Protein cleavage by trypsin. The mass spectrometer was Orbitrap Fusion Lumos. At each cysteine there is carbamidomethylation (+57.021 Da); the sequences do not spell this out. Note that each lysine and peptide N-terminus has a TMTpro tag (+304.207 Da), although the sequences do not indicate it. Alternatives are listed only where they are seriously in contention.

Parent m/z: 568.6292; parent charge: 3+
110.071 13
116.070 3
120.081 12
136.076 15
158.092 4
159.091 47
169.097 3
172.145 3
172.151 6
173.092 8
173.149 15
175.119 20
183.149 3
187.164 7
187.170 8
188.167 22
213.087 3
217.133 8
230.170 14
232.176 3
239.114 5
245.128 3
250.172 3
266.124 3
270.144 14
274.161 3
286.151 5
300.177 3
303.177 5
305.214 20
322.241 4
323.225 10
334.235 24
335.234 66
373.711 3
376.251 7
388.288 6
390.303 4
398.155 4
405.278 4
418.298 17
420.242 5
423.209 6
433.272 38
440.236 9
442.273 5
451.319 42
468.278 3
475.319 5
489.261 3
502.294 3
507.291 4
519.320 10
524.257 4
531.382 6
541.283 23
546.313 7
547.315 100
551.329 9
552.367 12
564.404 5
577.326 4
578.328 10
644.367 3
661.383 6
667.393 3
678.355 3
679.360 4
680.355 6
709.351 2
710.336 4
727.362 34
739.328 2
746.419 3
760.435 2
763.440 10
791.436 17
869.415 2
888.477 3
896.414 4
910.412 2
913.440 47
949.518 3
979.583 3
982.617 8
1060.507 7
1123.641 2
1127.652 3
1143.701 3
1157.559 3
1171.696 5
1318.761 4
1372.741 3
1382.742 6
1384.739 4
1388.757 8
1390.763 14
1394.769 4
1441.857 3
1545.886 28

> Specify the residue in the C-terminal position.
It is arginine (R).

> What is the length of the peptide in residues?
Peptide length = 10 residues.

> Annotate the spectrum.
immonium H at 110.071, immonium F at 120.081, y1-NH3 at 158.092, immonium W at 159.091, y1 at 175.119, int(PF-CO) at 217.133, int(TH) at 239.114, int(PF) at 245.128, int(HQ) at 266.124, y2-NH3 at 286.151, y2 at 303.177, whole tag at 305.214, a1 at 405.278, y3-NH3 at 423.209, b1 at 433.272, y3 at 440.236, a2 at 519.320, y4-NH3 at 524.257, y4 at 541.283, b2 at 547.315, b3 at 644.367, y5-H2O at 709.351, y5-NH3 at 710.336, y5 at 727.362, a4 at 763.440, b4 at 791.436, y6-NH3 at 896.414, y6 at 913.440, y7 at 1060.507, y8 at 1157.559

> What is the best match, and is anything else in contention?
QNPFWWTHQR
Probability: 99%

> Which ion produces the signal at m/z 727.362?
m/z 727.362 = y5; the last 5 residues (WTHQR), charge 1+.

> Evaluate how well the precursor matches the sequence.
Calculated m/z 568.6290 implies an error of +0.3 ppm.

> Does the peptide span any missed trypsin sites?
It has none.

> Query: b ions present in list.
b1, b2, b3 and b4.